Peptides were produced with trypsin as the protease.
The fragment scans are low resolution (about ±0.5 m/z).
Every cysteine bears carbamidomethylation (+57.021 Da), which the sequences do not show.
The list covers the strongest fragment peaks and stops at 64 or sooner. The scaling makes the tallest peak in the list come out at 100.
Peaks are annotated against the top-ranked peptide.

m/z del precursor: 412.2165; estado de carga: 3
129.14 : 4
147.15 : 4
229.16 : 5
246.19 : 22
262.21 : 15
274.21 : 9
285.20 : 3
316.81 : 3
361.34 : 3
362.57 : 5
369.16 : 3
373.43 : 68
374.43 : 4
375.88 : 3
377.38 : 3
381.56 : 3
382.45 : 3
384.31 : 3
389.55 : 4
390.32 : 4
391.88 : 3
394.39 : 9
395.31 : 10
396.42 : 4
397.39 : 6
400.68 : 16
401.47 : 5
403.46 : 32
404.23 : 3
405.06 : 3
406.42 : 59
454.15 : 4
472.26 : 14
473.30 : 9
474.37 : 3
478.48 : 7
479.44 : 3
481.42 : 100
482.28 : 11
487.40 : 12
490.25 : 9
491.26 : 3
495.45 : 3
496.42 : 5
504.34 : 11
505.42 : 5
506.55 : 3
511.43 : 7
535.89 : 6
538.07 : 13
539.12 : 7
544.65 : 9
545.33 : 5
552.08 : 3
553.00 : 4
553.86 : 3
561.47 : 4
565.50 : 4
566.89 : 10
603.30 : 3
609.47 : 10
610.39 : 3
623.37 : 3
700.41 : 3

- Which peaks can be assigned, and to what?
  481.42  y8²⁺
373.43  y6²⁺
406.42  prec-H2O³⁺
246.19  a2
262.21  y2
472.26  b4-H2O or y8-H2O²⁺
538.07  y9²⁺
487.40  b8²⁺
504.34  y4
274.21  b2
490.25  b4
544.65  b9²⁺
505.42  y4 M+1
147.15  y1
491.26  b4 M+1
361.34  b3
603.30  b5

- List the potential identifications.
  CISELKLEDK
Certainty: near certain

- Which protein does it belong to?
  Retinol dehydrogenase 14 (A0A8W8ID04), residues 42 to 51 (shared; other genes: 2).

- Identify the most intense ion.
  Peak at m/z 481.42, assigned y8²⁺: the last 8 residues (SELKLEDK), charge 2+.

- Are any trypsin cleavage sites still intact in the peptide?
  Missed sites: 1, after K6.